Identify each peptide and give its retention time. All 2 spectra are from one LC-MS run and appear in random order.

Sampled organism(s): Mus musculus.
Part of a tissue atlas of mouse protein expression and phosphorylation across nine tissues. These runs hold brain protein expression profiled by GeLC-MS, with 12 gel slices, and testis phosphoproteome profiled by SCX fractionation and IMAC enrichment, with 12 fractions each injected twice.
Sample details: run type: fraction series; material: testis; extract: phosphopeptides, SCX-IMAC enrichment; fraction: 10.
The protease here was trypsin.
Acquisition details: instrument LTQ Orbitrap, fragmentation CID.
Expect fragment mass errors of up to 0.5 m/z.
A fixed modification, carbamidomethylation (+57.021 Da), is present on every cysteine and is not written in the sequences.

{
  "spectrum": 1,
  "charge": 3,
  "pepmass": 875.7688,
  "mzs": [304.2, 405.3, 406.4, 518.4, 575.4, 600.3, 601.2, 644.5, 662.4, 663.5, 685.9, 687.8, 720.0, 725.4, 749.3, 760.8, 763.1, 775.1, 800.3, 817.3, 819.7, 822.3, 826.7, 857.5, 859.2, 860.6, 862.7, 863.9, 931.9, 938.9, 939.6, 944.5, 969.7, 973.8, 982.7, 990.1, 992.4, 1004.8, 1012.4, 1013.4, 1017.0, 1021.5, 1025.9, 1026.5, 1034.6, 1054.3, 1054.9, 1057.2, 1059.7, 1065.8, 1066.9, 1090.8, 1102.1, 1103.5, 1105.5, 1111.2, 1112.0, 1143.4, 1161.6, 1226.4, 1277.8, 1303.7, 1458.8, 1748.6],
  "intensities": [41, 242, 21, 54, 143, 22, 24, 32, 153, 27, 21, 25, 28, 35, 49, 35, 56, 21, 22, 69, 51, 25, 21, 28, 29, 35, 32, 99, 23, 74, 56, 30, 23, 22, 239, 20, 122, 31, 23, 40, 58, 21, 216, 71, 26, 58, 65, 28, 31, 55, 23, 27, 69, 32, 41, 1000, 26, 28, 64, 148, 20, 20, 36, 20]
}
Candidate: DKCPVYPTELVFALDQSSGITER
How sure: 0.99
Peak labels: 304.2: y2, 405.3: y3, 406.4: y3 isotope, 518.4: y4, 575.4: y5, 600.3: b5, 662.4: y6, 663.5: y6 isotope, 725.4: b12 2+, 749.3: y7, 760.8: b13 2+, 763.1: b6, 817.3: b14 2+, 931.9: y17 2+, 938.9: b16 2+, 944.5: b8-NH3, 982.7: b17 2+, 992.4: y9, 1013.4: y18 2+, 1025.9: b18 2+, 1105.5: y10, 1111.2: b20 2+, 1161.6: b21 2+, 1226.4: b22 2+
Elution time: 58.2 minutes

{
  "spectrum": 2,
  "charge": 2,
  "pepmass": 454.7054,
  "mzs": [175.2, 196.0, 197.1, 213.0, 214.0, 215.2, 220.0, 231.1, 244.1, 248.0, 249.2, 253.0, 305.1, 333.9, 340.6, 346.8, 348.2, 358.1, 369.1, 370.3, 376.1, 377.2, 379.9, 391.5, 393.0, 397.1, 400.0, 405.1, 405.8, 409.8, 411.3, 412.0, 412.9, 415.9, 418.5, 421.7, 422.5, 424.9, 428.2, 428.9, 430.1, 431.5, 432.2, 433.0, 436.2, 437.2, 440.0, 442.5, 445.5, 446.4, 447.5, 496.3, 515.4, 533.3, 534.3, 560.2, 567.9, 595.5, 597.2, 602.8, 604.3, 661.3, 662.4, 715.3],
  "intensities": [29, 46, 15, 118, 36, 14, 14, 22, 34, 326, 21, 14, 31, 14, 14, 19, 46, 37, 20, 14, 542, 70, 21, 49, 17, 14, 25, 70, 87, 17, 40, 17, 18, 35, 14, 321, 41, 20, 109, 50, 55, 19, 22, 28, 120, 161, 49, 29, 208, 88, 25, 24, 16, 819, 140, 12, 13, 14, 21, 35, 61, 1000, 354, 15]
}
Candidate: SCGAPNFR
How sure: 0.99
Peak labels: 175.2: y1, 248.0: b2, 348.2: a4, 358.1: b4-H2O, 376.1: b4, 377.2: b4 isotope, 411.3: y7 2+, 436.2: y3, 445.5: precursor-H2O 2+, 533.3: y4, 534.3: y4 isotope, 604.3: y5, 661.3: y6, 662.4: y6 isotope
Elution time: 28.1 minutes